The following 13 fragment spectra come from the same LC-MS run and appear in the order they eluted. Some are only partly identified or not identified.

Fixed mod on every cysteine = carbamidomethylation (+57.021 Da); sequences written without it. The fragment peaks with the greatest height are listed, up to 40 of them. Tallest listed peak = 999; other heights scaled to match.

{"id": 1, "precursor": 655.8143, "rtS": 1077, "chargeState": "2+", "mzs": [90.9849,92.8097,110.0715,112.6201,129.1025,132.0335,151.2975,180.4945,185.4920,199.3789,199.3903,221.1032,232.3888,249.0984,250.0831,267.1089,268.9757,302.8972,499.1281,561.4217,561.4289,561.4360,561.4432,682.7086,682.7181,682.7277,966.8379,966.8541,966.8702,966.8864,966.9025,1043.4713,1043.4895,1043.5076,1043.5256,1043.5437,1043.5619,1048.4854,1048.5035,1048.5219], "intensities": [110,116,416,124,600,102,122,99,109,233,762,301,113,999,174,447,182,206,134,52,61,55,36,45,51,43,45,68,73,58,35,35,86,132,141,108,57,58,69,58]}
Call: unknown

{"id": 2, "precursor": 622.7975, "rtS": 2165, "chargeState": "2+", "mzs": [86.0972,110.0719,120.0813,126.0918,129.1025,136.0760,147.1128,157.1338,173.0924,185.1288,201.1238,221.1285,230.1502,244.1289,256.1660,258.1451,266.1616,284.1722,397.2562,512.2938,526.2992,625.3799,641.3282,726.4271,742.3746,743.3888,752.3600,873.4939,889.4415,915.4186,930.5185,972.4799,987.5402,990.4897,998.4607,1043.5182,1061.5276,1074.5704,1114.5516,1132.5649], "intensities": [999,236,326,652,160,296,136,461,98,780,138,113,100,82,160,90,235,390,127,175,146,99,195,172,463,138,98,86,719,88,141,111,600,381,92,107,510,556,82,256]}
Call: EVYTNFENTK
Confidence in the match: 50%
Annotation:
y1 147.11
y6 752.36
y1-18 129.10
y2-18 230.15
y8-18 998.46
a2 201.12
immonium F 120.08
immonium Y 136.08
Probable second peptide in the scan: IAATFTDEIHK [z=2] - b2 185.13, b3 256.17, y2 284.17, y3 397.26, y4 526.30, y5 641.33, y6 742.37, y7 889.44, y8 990.49, y9 1061.53, y10 1132.56

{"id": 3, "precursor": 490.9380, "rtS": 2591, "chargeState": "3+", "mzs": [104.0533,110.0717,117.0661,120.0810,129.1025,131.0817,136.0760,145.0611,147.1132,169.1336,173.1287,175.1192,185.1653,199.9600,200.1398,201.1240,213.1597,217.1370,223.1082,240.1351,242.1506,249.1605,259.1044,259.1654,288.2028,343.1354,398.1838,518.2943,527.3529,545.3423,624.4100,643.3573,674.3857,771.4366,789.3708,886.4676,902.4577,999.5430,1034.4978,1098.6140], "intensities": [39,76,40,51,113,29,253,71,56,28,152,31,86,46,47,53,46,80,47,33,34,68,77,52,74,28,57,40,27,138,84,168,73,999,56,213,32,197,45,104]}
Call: SGNIVLDPEKELR picked at isotope +1
Confidence in the match: 90%
Chemical formula: C63H108N18O22
Monoisotopic mass: 1468.7886 Da
Bond coverage: 10 of 12
Annotation:
y1 175.12
y2 288.20
y4 545.34
y5 674.39
y6 771.44
y7 886.47
y8 999.54
y9 1098.61
b2 145.06
b3 259.10
a2 117.07
IV-28 internal 185.17
IV internal 213.16

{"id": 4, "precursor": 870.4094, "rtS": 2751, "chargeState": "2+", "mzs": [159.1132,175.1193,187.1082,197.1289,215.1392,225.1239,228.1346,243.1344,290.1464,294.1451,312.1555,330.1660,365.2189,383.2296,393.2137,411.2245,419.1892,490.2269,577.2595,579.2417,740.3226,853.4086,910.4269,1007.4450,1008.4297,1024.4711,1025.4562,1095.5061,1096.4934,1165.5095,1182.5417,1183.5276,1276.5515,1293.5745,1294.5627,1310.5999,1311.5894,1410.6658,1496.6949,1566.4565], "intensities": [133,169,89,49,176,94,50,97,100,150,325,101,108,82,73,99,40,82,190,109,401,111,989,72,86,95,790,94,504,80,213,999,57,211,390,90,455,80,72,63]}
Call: no confident match

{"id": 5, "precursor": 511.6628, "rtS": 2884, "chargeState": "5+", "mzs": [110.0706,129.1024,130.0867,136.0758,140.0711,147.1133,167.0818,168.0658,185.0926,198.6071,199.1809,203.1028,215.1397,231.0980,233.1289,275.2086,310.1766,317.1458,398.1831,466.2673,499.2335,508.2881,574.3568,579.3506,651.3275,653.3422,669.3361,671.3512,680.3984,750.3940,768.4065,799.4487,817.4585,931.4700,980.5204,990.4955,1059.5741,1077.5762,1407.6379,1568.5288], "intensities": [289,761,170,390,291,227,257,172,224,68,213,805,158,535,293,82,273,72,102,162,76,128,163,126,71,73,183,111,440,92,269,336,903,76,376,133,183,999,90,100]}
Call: no confident match
Several fragments fit a peptide of similar m/z: TEILPYHTLGVYK [z=3] - y1 147.11, b2 231.10, y2 310.18, y4 466.27, y5 579.35, y6 680.40, y7 817.46, y8 980.52, y9 1077.58

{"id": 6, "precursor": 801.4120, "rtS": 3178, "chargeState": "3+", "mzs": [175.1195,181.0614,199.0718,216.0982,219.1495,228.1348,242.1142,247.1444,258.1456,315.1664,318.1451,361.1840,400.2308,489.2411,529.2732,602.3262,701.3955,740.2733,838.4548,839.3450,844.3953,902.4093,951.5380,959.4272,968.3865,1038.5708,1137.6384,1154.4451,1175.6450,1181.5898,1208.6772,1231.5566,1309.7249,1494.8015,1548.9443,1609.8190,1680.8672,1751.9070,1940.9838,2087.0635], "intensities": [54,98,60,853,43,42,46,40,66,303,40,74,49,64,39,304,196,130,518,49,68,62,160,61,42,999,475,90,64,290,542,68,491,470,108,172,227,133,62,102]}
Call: no confident match

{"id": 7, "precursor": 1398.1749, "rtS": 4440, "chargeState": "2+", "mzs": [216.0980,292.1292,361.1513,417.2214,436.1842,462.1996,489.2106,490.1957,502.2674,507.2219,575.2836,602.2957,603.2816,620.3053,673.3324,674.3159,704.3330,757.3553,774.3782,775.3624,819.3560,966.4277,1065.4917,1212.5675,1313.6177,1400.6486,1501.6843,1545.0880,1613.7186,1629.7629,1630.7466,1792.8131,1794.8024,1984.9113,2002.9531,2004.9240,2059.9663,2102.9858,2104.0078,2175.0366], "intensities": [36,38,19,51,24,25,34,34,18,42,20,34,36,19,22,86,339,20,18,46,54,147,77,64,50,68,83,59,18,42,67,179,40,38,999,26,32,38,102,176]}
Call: unassigned
Several fragments fit a peptide of similar m/z: NTYGALATPIYQTSTFVFDSAEQGGR [z=2] - b2 216.10, y4 417.22, b4 436.18, b5 507.22, b6 620.31, y7 704.33, y8 819.36, y9 966.43, y10 1065.49, y11 1212.57, y12 1313.62, y13 1400.65, y14 1501.68, y16 1792.81, y18 2002.95, y19 2104.01, y20 2175.04

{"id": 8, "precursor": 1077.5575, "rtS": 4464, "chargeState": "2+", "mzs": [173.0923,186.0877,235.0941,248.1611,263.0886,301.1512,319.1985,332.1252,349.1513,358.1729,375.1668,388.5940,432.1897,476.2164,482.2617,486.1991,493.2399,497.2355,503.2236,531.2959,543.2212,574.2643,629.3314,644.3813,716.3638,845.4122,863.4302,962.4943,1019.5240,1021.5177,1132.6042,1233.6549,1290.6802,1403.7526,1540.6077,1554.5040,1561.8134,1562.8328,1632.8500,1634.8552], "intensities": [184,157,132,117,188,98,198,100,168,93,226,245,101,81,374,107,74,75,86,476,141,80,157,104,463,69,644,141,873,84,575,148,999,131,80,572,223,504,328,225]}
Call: unassigned
Several fragments fit a peptide of similar m/z: TAQGYAGTLGTLGVFSFYATK [z=2] - b2 173.09, y2 248.16, b3 301.15, y3 319.20, b4 358.17, y4 482.26, y5 629.33, y6 716.36, b9 863.43, y8 962.49, y9 1019.52, y10 1132.60, y11 1233.65, y12 1290.68, y13 1403.75

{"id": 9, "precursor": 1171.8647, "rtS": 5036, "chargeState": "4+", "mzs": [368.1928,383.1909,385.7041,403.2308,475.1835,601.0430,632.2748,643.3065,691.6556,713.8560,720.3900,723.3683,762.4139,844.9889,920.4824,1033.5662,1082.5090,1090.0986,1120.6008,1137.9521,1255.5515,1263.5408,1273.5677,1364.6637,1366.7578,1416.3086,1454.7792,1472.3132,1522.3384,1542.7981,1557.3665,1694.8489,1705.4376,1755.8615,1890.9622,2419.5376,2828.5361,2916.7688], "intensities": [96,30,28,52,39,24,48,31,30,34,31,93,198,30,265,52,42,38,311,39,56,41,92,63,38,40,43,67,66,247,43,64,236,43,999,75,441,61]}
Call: no reliable match

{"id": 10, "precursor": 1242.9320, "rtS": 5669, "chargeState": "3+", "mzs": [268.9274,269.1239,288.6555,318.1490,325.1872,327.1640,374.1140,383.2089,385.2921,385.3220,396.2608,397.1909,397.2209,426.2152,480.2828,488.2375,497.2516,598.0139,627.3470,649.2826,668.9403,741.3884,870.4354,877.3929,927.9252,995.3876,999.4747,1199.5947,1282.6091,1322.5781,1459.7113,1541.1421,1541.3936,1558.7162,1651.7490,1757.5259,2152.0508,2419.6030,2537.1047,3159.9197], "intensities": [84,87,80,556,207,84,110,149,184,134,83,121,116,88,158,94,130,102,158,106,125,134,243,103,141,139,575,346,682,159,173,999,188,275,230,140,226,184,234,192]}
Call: no peptide assigned
Several fragments fit a peptide of similar m/z: AGVPVWNGLTDDFHPTQMLADIM(+15.99)TVEENFGYLK [z=3] - b4 325.19, y4 480.28, y5 627.35, y6 741.39, y7 870.44, y8 999.47, y10 1199.59, y12 1459.71

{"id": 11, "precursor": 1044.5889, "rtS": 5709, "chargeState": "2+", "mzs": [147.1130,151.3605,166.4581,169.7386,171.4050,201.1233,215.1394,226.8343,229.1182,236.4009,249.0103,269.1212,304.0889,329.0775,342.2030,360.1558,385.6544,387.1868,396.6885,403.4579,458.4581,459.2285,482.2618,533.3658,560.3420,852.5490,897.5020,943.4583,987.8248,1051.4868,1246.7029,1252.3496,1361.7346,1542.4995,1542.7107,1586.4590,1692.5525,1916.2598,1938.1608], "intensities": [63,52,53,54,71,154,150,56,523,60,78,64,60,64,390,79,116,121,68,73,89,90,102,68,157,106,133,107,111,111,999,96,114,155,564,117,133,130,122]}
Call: no peptide assigned

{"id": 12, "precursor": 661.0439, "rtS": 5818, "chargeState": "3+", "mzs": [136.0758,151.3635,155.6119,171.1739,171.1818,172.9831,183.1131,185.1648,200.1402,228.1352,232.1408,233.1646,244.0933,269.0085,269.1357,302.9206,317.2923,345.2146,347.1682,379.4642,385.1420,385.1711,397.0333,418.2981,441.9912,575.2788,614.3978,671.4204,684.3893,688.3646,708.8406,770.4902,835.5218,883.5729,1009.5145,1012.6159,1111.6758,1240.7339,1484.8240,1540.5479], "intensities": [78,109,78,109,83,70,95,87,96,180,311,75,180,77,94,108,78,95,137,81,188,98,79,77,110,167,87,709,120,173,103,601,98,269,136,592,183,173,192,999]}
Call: none found

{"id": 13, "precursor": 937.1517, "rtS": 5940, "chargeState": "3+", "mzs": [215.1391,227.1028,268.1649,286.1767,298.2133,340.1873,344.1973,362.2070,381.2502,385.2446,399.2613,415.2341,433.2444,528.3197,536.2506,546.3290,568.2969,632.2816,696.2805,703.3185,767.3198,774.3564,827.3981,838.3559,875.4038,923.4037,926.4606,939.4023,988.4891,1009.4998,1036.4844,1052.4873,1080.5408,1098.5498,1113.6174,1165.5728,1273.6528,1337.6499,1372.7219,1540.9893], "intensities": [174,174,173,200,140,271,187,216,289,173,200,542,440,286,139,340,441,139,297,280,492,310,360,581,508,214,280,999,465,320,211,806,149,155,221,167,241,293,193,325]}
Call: LAITFPEILDMQVTAIITAACNM(+15.99)QK picked at isotope +1
Confidence in the match: 90%
Chemical formula: C123H206N30O38S3
Monoisotopic mass: 2807.4271 Da
Bond coverage: 13 of 24
Annotation:
y4 536.25
y5 696.28
y6 767.32
y7 838.36
y8 939.40
y9 1052.49
y10 1165.57
y12 1337.65
b3 298.21
b4 399.26
b5 546.33
b10 1113.62
b12 1372.72
y5-64 632.28
y6-64 703.32
y7-64 774.36
y8-64 875.40
y9-64 988.49
y12-64 1273.65
b4-18 381.25
b5-18 528.32
IT internal 215.14
PE internal 227.10
AIT-18 internal 268.16
AIT internal 286.18
PEI internal 340.19
ITF-18 internal 344.20
ITF internal 362.21
VTAI internal 385.24
AITF internal 433.24
PEILD internal 568.30

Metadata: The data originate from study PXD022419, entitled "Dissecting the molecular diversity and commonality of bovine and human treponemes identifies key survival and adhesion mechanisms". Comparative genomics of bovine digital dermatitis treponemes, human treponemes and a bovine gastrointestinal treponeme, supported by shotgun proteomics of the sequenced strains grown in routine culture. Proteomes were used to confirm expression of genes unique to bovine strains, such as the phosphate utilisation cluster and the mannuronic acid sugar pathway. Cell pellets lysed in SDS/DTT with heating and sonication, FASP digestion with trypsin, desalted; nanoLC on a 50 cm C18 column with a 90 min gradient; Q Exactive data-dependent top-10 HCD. Sample conditions: organism: Treponema phagedenis; material: cell pellet. Cleaved with trypsin. The instrument used was Q Exactive.